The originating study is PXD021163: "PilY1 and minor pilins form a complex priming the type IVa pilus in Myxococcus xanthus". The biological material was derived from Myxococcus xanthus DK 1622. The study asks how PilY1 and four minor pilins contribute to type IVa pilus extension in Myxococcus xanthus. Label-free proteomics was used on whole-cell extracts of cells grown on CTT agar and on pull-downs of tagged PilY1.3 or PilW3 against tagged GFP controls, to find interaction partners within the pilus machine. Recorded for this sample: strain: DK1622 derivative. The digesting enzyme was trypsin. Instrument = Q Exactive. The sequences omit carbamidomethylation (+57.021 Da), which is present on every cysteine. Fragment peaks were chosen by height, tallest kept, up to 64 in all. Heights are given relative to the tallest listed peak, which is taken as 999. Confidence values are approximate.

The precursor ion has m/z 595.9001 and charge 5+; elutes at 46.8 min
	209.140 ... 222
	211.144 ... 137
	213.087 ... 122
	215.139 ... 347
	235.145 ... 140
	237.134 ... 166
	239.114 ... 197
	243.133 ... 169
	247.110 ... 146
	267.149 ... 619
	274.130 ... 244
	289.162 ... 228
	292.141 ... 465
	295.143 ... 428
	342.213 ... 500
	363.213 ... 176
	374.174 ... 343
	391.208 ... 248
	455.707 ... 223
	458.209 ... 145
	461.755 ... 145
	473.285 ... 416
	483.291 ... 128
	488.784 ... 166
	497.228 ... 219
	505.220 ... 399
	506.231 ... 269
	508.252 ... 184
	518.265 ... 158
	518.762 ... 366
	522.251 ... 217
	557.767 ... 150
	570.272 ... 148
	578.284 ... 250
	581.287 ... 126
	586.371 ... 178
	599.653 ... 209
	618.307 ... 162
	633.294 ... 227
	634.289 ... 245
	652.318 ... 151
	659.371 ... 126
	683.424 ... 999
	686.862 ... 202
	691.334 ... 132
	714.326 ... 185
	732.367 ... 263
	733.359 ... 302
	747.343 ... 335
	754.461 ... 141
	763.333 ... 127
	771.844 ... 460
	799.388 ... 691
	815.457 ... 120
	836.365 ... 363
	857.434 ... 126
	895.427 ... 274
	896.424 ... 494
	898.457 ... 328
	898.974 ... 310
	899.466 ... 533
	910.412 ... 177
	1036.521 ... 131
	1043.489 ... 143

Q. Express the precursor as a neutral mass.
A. 2974.464 Da, obtained as 5 × (m/z − 1.00728).

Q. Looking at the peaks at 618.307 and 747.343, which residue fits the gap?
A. A residue mass of 129.043, that of glutamate (E), matches the observed gap of 129.036.

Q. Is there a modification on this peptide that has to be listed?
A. No reportable modification.

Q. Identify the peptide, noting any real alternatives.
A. THEHIEYTPAPDIVHESAGHAPIIANR
Confidence: 0.99
Also possible: n/a

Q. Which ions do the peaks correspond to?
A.
| m/z | ion |
|---|---|
| 683.424 | y6 |
| 342.213 | y6²⁺ |
| 473.285 | y4 |
| 505.220 | b4 |
| 374.174 | b6²⁺ |
| 747.343 | b6 |
| 898.974 | y17²⁺ |
| 506.231 | b8²⁺ |
| 289.162 | y2 |
| 455.707 | b7²⁺ |
| 497.228 | b8-H2O²⁺ |
| 599.653 | y17³⁺ |
| 686.862 | y13²⁺ |
| 239.114 | b2 |
| 586.371 | y5 |
| 910.412 | b7 |
| 618.307 | b5 |
| 754.461 | y7 |
Probable co-eluting peptide: FFYVQTDGGR, charge 2, m/z 595.29; its peaks: b2 295.143, b3 458.209, y6 633.294, y7 732.367, y8 895.427